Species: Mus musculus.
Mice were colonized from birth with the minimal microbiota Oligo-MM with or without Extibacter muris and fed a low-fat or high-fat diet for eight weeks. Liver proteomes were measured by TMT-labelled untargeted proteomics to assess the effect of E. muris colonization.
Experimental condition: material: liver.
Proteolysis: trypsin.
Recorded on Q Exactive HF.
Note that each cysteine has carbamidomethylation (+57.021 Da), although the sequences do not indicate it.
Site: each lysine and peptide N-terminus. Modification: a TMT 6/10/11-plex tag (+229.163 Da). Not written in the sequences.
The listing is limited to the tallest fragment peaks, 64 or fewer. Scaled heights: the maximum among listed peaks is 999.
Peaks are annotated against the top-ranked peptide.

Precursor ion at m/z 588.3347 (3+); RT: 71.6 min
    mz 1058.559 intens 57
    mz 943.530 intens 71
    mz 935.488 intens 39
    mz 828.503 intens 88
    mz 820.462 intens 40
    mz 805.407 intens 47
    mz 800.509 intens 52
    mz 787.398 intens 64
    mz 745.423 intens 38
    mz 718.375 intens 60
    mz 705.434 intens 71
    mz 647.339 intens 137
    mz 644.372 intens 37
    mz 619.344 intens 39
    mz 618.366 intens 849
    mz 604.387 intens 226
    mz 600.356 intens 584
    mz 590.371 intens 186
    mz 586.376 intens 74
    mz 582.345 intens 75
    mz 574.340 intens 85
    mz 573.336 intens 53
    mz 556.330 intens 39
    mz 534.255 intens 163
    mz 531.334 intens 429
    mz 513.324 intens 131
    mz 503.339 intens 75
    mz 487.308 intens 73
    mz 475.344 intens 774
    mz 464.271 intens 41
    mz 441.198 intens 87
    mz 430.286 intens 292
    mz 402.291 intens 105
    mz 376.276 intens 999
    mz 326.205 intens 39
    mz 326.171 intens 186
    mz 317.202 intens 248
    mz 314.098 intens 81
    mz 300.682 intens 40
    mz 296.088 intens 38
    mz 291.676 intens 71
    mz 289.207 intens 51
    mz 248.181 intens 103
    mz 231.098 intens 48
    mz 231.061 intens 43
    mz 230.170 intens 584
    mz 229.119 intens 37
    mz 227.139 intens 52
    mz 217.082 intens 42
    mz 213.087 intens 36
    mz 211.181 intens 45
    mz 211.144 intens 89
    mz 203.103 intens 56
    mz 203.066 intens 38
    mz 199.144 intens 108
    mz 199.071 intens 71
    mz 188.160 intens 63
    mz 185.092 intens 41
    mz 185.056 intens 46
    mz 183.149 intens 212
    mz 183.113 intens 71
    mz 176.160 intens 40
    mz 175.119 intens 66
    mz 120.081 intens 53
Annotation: 376.276 y1 +K; 475.344 y2 +V; 604.387 y3 +E; 705.434 y4 +T; 820.462 y5 +D; 935.488 y6 +D; 317.202 b1 +S; 430.286 b2 +L; 531.334 b3 +T; 618.366 b4 +S; 828.503 b6 +PL; 943.530 b7 +D; 1058.559 b8 +D; 586.376 y3-H2O; 513.324 b3-H2O; 600.356 b4-H2O; 289.207 a1; 402.291 a2; 503.339 a3; 590.371 a4; 800.509 a6; 183.149 internal PL-CO; 185.092 internal SP; 199.071 internal DT-H2O; 203.066 internal DD-CO; 203.103 internal TE-CO; 211.144 internal PL; 213.087 internal TE-H2O; 217.082 internal DT; 229.119 internal LD; 231.061 internal DD; 231.098 internal TE; 326.171 internal PLD; 441.198 internal PLDD; 230.170 whole tag
Call: SLTSPLDDTEVK
Estimated probability: 99%
Alternative assignments: none found
Precursor mass error: +3.2 ppm; Explained intensity: 79%; Cleavages seen: 10 of 11; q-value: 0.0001; Protein: Vesicle-associated membrane protein-associated protein B (Vapb, Q9QY76); Species: Mus musculus; Precursor neutral mass: 1761.982 Da; Order taken from the database: P5-L6